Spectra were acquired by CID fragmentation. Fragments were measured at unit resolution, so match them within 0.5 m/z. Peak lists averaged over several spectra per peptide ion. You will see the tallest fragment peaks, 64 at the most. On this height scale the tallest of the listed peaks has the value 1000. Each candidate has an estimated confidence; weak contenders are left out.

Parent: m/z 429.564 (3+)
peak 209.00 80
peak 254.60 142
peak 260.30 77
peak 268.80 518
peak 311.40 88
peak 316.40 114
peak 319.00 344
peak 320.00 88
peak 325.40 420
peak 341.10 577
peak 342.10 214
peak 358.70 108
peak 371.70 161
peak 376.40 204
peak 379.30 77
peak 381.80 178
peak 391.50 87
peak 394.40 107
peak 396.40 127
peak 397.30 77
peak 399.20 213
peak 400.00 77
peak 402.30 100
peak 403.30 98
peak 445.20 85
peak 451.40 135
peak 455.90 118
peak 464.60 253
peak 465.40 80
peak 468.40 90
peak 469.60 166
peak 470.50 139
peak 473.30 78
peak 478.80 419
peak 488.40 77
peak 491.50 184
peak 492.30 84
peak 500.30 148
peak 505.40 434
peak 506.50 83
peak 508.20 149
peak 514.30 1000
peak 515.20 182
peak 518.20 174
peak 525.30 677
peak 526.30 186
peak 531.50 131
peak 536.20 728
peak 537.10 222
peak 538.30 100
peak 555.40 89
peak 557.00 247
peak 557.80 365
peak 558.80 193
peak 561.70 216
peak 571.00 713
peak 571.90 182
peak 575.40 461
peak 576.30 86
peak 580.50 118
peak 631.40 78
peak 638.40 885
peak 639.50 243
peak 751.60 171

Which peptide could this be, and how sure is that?
1. HSCAHLLGHAIK	99%

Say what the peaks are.
260.30 → y2
268.80 → b5(2+)
325.40 → b6(2+)
376.40 → y7(2+)
381.80 → b7(2+)
399.20 → b4
468.40 → y4
478.80 → b9(2+)
505.40 → b10-H2O(2+)
514.30 → b10(2+)
518.20 → b5-H2O
525.30 → y5
526.30 → y5 isotope
536.20 → b5
537.10 → b5 isotope
571.00 → b11(2+)
575.40 → y11(2+)
631.40 → b6-H2O
638.40 → y6
639.50 → y6 isotope
751.60 → y7

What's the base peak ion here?
The peak at m/z 514.30 belongs to b10(2+), i.e. the first 10 residues (HSCAHLLGHA), charge 2+.

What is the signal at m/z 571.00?
The signal at m/z 571.00 is annotated b11(2+): the first 11 residues (HSCAHLLGHAI), charge 2+.